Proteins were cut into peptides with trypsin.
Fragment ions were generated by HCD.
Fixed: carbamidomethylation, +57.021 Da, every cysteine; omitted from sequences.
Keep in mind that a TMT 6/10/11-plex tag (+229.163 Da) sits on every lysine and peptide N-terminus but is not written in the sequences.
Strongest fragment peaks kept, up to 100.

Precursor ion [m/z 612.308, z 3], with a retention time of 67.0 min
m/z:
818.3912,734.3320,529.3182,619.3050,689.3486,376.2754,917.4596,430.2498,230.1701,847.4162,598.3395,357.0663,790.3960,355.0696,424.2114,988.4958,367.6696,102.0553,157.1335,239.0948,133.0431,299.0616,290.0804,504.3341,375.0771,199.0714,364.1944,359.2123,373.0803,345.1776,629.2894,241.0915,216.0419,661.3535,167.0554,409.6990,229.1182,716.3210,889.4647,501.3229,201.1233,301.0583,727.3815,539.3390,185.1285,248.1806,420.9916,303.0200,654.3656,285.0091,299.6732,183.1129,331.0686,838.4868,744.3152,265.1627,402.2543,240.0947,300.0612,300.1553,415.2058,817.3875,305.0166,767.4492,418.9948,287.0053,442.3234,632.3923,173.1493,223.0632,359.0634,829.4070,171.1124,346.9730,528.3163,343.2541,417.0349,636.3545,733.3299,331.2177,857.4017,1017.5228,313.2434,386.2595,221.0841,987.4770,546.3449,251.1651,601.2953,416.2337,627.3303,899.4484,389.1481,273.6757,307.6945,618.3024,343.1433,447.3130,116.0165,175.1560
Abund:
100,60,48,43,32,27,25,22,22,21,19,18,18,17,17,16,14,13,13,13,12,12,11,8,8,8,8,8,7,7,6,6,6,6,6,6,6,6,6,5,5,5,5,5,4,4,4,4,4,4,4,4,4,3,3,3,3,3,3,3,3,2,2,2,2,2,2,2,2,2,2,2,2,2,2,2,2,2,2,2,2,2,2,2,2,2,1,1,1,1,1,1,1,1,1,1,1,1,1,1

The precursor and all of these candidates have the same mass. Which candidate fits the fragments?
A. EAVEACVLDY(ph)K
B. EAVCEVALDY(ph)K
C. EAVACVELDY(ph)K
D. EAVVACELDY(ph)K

The peptide is EAVCEVALDY(ph)K (B). The counts of b and y ions that match are 10 for A, 14 for B, 10 for C and 10 for D.

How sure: very strong
Ions assigned: imm. E (102.0553), imm. C(cam) (133.0431), internal-AL-CO (157.1335), internal-AV (171.1124), internal-AL (185.1285), internal-EV-CO (201.1233), imm. Y(ph) (216.0419), internal-EV (229.1182), whole tag (230.1701), internal-CE (290.0804), internal-EVA (300.1553), internal-DY(ph)-CO (331.0686), a1 (331.2177), internal-DY(ph) (359.0634), b1 (359.2123), y3 2+ (367.6696), y1 (376.2754), internal-VCE (389.1481), a2 (402.2543), y4-H2O 2+ (415.2058), y4 2+ (424.2114), b2 (430.2498), a3 (501.3229), b3 (529.3182), y2-H2O (601.2953), y2 (619.3050), a4 (661.3535), b4 (689.3486), y3-H2O (716.3210), y3 (734.3320), a5 (790.3960), b5 (818.3912), y4-H2O (829.4070), y4 (847.4162), a6 (889.4647), b6-H2O (899.4484), b6 (917.4596), b7 (988.4958), y6 (1017.5228)